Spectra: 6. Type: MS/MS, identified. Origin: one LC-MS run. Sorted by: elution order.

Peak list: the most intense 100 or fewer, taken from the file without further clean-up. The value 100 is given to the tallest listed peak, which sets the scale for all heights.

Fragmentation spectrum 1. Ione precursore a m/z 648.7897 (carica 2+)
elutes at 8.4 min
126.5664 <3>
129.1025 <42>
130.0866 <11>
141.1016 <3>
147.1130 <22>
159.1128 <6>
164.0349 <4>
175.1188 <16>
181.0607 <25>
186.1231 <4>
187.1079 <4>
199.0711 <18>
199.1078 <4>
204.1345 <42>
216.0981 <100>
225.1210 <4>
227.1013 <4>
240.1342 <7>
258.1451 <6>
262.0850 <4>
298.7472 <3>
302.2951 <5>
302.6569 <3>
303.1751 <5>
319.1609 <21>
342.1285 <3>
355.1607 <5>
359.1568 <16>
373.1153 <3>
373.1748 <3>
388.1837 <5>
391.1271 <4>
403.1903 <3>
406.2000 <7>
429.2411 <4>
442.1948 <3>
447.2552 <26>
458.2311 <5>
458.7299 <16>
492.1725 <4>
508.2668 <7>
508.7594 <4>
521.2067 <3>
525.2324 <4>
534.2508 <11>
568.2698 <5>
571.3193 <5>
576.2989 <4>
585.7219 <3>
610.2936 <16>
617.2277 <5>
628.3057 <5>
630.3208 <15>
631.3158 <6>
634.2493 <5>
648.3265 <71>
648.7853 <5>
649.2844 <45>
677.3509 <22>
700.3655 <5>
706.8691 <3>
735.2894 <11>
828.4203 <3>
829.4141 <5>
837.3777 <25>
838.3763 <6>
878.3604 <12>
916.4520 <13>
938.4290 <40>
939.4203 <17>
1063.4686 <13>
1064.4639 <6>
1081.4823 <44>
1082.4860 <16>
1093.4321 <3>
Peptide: SQE[Methyl]TC[Carbamidomethyl]TEKDGK - fairly confident
Fragment assignments: 216.10 (b2), 1081.48 (y9), 129.10 (y1-H2O), 204.13 (y2), 938.43 (y8), 447.26 (y4), 837.38 (y7), 677.35 (y6), 147.11 (y1), 319.16 (y3), 199.07 (b2-NH3), 1082.49 (y9 iso1), 359.16 (b3), 1063.47 (y9-H2O), 130.09 (y1-NH3), 240.13 (internal-EK-H2O), 838.38 (y7 iso1), 1064.46 (y9-H2O iso1), 258.15 (internal-EK), 355.16 (internal-QE[Methyl]T-H2O), 262.09 (internal-TC[Carbamidomethyl]), 391.13 (internal-C[Carbamidomethyl]TE), 492.17 (internal-TC[Carbamidomethyl]TE), 187.11 (y2-NH3), 186.12 (y2-H2O), 576.30 (y5), 429.24 (y4-H2O), 373.12 (internal-C[Carbamidomethyl]TE-H2O), 342.13 (b3-NH3), 442.19 (b4-H2O), 373.17 (internal-QE[Methyl]T)

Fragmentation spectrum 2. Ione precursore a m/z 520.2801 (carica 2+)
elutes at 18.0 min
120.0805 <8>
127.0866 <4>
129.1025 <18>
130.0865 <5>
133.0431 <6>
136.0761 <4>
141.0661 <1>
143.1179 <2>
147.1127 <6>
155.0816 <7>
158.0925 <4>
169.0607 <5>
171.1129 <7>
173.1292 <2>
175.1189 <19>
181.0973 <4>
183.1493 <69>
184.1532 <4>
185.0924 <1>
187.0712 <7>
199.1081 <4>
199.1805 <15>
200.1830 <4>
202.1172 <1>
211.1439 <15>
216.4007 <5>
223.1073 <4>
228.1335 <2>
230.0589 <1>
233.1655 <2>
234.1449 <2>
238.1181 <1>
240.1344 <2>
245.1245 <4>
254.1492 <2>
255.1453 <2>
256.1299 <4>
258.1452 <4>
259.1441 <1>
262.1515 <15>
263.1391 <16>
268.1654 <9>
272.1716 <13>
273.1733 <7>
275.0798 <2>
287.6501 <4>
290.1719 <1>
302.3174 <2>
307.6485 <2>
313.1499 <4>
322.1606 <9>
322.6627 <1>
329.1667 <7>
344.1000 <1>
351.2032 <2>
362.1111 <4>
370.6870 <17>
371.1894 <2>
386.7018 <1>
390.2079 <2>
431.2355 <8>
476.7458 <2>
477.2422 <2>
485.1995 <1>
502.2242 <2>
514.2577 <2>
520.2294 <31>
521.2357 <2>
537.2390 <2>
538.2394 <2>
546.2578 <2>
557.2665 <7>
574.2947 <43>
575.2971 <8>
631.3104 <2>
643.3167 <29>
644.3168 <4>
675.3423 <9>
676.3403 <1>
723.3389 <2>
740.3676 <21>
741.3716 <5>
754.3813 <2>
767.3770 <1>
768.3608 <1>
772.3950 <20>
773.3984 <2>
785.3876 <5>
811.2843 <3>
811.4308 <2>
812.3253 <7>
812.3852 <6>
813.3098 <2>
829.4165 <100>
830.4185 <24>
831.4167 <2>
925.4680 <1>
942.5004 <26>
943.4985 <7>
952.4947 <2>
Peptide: PLGPTPSQSR - confident
Fragment assignments: 829.42 (y8), 183.15 (a2), 574.29 (y5), 942.50 (y9), 830.42 (y8 iso1), 772.40 (y7), 175.12 (y1), 262.15 (y2), 211.14 (b2), 268.17 (b3), 675.34 (y6), 575.30 (y5 iso1), 329.17 (y6-H2O++), 171.11 (internal-LG), 557.27 (y5-NH3), 943.50 (y9 iso1), 155.08 (internal-GP), 812.39 (y8-NH3), 181.10 (internal-PT-H2O), 158.09 (y1-NH3), 199.11 (internal-PT), 287.65 (y5++), 184.15 (a2 iso1), 256.13 (internal-GPT), 127.09 (internal-GP-CO), 245.12 (y2-NH3), 313.15 (internal-PSQ), 773.40 (y7 iso1), 477.24 (y4), 831.42 (y8 iso2), 754.38 (y7-H2O), 143.12 (internal-LG-CO), 390.21 (y3), 238.12 (internal-GPT-H2O), 676.34 (y6 iso1), 386.70 (y7++), 925.47 (y9-NH3), 185.09 (internal-PS)

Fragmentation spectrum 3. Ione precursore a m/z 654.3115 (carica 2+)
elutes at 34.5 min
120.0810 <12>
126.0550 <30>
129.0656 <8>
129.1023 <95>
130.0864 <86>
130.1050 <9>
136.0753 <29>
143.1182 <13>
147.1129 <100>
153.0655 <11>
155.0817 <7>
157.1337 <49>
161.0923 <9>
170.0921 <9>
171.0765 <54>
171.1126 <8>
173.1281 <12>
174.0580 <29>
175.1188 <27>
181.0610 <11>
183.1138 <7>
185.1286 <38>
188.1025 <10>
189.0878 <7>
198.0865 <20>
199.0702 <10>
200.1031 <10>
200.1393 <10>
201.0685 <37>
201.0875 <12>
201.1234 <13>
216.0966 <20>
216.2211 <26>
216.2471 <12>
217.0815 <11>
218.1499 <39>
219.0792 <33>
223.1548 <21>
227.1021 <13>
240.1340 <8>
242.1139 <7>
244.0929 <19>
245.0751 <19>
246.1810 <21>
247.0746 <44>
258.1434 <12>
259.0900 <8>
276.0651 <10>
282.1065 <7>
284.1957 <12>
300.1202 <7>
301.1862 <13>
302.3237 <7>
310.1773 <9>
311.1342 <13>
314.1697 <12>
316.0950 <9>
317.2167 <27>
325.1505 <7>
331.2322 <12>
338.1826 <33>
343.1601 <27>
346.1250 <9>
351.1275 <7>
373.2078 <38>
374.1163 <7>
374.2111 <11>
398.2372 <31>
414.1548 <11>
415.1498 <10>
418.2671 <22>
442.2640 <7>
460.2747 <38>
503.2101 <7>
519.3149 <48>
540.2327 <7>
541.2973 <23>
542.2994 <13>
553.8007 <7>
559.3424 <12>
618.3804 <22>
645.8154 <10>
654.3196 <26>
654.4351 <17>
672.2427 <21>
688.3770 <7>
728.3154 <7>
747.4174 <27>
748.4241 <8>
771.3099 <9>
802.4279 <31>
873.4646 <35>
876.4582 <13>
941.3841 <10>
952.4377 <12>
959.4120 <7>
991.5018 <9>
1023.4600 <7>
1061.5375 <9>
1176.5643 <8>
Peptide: MDSTANEVE[Methyl]AVK - fairly confident
Fragment assignments: 147.11 (y1), 129.10 (y1-H2O), 130.09 (y1-NH3), 247.07 (b2), 460.27 (y4), 873.46 (y8), 219.08 (a2), 802.43 (y7), 343.16 (internal-NEV), 317.22 (y3), 246.18 (y2), 314.17 (internal-VE[Methyl]A), 559.34 (y5), 316.10 (b3-H2O), 130.11 (y1-H2O iso1), 1061.54 (y10), 1176.56 (y11), 325.15 (internal-NEV-H2O), 442.26 (y4-H2O), 688.38 (y6)

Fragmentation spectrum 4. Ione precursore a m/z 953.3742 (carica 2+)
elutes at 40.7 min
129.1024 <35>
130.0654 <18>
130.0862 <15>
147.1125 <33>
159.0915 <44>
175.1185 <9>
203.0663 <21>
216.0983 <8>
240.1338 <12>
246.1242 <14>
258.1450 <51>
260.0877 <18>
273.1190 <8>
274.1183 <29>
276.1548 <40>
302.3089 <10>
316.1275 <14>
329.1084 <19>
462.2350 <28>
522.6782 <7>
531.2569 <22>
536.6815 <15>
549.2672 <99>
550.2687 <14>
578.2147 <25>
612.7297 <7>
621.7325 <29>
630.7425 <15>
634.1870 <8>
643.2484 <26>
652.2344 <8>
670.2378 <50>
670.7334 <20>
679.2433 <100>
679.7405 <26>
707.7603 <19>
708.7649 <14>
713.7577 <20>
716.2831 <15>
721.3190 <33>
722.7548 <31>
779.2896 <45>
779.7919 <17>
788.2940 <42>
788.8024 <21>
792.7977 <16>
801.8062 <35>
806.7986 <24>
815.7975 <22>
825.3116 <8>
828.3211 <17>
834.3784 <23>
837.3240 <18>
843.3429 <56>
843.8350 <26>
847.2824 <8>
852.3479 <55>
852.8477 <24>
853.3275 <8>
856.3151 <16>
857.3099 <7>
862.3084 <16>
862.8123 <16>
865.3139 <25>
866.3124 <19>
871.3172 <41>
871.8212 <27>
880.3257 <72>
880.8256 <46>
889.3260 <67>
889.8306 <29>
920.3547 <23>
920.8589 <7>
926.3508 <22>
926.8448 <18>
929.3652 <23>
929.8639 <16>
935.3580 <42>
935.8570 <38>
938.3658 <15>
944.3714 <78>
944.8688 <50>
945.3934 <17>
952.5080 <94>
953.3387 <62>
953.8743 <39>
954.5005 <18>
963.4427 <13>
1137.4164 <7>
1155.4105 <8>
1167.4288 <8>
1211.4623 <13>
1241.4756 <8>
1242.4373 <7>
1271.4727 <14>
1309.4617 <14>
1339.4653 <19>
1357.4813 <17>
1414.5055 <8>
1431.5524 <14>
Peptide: SDGSQAASSNELGDSWEK with a calcium ion in place of two protons (+37.947 Da); the site is not settled - fairly confident
Fragment assignments: 549.27 (y4), 944.37 (precursor-H2O++), 843.34 (y16-H2O++), 852.35 (y16++), 258.15 (y2-H2O), 944.87 (precursor-H2O++ iso1), 159.09 (immonium W), 276.15 (y2), 129.10 (y1-H2O), 147.11 (y1), 721.32 (y6), 462.24 (y3), 852.85 (y16++ iso1), 531.26 (y4-H2O), 203.07 (b2), 1339.47 (b14-H2O), 329.11 (b4-H2O), 260.09 (b3), 1357.48 (b14), 716.28 (y13++), 130.09 (y1-NH3), 1271.47 (y11-H2O), 1431.55 (y13), 550.27 (y4 iso1), 1167.43 (b12-H2O), 273.12 (internal-GSQ)

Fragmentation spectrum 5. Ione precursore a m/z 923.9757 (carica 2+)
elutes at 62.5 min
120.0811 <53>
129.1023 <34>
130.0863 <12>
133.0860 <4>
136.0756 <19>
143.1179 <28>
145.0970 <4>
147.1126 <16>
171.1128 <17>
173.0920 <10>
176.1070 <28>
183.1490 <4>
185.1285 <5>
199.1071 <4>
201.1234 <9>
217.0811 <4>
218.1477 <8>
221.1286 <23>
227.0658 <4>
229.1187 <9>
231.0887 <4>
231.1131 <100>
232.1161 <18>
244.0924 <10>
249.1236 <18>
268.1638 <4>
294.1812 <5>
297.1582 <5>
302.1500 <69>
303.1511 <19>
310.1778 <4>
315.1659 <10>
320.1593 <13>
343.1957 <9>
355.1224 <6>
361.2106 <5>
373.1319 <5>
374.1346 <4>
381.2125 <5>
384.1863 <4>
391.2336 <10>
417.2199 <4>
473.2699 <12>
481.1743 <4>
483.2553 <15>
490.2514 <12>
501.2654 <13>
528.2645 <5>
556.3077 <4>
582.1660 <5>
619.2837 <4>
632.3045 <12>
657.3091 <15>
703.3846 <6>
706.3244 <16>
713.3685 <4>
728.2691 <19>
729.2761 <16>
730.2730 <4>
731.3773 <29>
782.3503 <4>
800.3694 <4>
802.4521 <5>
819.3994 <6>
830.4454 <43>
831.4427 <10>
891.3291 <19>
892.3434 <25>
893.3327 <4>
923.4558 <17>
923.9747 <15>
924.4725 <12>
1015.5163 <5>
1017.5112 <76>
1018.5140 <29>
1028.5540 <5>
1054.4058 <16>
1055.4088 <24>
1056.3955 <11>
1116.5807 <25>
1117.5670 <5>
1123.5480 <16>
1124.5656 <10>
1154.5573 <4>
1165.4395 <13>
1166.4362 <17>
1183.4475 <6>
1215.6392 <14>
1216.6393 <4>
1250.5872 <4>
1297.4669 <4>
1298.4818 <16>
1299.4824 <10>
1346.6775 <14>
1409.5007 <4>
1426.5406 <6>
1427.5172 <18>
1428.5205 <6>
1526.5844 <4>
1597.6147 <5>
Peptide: KGESVMVVPTLSEEE[Methyl]AK - fairly confident
Fragment assignments: 1017.51 (y9), 830.45 (b8), 129.10 (y1-H2O), 1018.51 (y9 iso1), 731.38 (b7), 1116.58 (y10), 147.11 (y1), 706.32 (y6), 923.97 (precursor++), 483.26 (b5-H2O), 657.31 (internal-PTLSEE), 1215.64 (y11), 1346.68 (y12), 501.27 (b5), 632.30 (b6), 473.27 (a5), 130.09 (y1-NH3), 924.47 (precursor++ iso1), 490.25 (y4), 831.44 (b8 iso1), 315.17 (b3), 343.20 (y3-H2O), 201.12 (y2-NH3), 218.15 (y2), 819.40 (y7), 703.38 (a7), 1028.55 (b10), 528.26 (internal-PTLSE), 802.45 (a8), 361.21 (y3), 297.16 (b3-H2O), 1216.64 (y11 iso1), 384.19 (b4-H2O), 713.37 (b7-H2O), 619.28 (y5)

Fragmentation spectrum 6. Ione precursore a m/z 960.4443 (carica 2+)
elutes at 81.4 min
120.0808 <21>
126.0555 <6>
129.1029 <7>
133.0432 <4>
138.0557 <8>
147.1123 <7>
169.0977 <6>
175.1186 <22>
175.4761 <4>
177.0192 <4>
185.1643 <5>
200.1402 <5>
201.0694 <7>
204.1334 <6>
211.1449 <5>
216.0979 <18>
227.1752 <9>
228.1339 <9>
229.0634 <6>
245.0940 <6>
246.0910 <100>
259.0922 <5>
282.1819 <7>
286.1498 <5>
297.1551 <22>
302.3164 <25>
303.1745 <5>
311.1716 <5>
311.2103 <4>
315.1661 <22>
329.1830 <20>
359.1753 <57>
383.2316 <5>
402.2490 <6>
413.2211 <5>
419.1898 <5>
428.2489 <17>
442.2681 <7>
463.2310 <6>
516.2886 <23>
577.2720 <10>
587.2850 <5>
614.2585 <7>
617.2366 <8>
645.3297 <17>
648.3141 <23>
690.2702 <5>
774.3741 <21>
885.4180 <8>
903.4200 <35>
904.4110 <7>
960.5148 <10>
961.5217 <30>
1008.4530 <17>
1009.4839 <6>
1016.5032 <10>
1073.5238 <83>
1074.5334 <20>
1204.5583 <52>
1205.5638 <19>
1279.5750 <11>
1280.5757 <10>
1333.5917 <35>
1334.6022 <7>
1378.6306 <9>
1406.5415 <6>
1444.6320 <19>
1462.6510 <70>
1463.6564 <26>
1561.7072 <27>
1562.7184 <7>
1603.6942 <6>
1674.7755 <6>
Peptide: MNLVEEMGIEEENVQR - confident
Fragment assignments: 246.09 (b2), 1073.52 (y9), 1462.65 (y12), 359.18 (b3), 1204.56 (y10), 903.42 (y7), 1333.59 (y11), 1561.71 (y13), 1463.66 (y12 iso1), 516.29 (y4), 175.12 (y1), 774.37 (y6), 1074.53 (y9 iso1), 1205.56 (y10 iso1), 1444.63 (y12-H2O), 645.33 (y5), 1016.50 (y8), 228.13 (internal-NL), 885.42 (y7-H2O), 1562.72 (y13 iso1), 1334.60 (y11 iso1), 1674.78 (y14), 229.06 (b2-NH3), 402.25 (y3), 259.09 (internal-EE), 587.29 (b5), 200.14 (internal-NL-CO), 303.17 (y2), 286.15 (y2-NH3)

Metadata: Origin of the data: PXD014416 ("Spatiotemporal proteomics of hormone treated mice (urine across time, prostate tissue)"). The sample was sourced from Mus musculus. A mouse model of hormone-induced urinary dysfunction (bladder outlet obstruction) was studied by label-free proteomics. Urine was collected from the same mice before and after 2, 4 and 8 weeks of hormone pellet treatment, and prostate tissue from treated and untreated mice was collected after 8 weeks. Enzymatic digestion was performed using trypsin. Instrument = Q Exactive; fragmentation = HCD.